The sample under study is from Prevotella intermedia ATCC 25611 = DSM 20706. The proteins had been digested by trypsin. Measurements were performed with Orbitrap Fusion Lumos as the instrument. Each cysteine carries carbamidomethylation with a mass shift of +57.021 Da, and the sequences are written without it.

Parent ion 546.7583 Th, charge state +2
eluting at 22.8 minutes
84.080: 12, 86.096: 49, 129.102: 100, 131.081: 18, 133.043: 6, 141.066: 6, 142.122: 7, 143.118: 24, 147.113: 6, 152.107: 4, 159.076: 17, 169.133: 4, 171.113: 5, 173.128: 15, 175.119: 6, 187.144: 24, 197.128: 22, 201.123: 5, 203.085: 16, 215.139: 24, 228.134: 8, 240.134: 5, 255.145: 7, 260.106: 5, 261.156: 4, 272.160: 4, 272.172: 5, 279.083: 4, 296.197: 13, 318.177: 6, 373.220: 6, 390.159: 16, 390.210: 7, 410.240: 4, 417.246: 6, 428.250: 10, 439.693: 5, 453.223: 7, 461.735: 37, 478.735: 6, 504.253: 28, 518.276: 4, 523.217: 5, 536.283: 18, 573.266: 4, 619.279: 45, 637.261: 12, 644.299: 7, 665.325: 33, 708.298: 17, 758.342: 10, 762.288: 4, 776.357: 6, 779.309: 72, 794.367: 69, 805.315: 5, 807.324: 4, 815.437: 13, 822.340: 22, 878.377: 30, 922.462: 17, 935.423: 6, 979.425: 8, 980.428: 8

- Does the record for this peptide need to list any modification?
  Modifications to report: none.

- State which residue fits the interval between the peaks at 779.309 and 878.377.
  Observed difference: 99.068. Matching residue: valine (V). Residue mass: 99.068.

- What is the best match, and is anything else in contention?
  LTVCDNSGAR
Estimated confidence: firm, 99%

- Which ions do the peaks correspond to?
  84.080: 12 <?>, 86.096: 49 <immonium L/I>, 129.102: 100 <?>, 131.081: 18 <?>, 133.043: 6 <immonium C(cam)>, 141.066: 6 <?>, 142.122: 7 <?>, 143.118: 24 <?>, 147.113: 6 <?>, 152.107: 4 <?>, 159.076: 17 <?>, 169.133: 4 <?>, 171.113: 5 <?>, 173.128: 15 <?>, 175.119: 6 <y1>, 187.144: 24 <a2>, 197.128: 22 <b2-H2O>, 201.123: 5 <?>, 203.085: 16 <?>, 215.139: 24 <b2>, 228.134: 8 <?>, 240.134: 5 <?>, 255.145: 7 <?>, 260.106: 5 <?>, 261.156: 4 <?>, 272.160: 4 <?>, 272.172: 5 <?>, 279.083: 4 <?>, 296.197: 13 <b3-H2O>, 318.177: 6 <?>, 373.220: 6 <?>, 390.159: 16 <y7++>, 390.210: 7 <y4>, 410.240: 4 <?>, 417.246: 6 <?>, 428.250: 10 <?>, 439.693: 5 <y8++>, 453.223: 7 <?>, 461.735: 37 <?>, 478.735: 6 <?>, 504.253: 28 <y5>, 518.276: 4 <?>, 523.217: 5 <?>, 536.283: 18 <?>, 573.266: 4 <?>, 619.279: 45 <y6>, 637.261: 12 <?>, 644.299: 7 <?>, 665.325: 33 <?>, 708.298: 17 <?>, 758.342: 10 <?>, 762.288: 4 <y7-NH3>, 776.357: 6 <?>, 779.309: 72 <y7>, 794.367: 69 <?>, 805.315: 5 <?>, 807.324: 4 <?>, 815.437: 13 <?>, 822.340: 22 <?>, 878.377: 30 <y8>, 922.462: 17 <?>, 935.423: 6 <?>, 979.425: 8 <y9>, 980.428: 8 <y9 13C>
Likely also present: SALNANDM[Oxidation]NK (2+, m/z 547.25): y1 147.113, b2 159.076, y2 261.156, b3 272.160, y4 523.217, y5 637.261, y6 708.298, y7 822.340, y8 935.423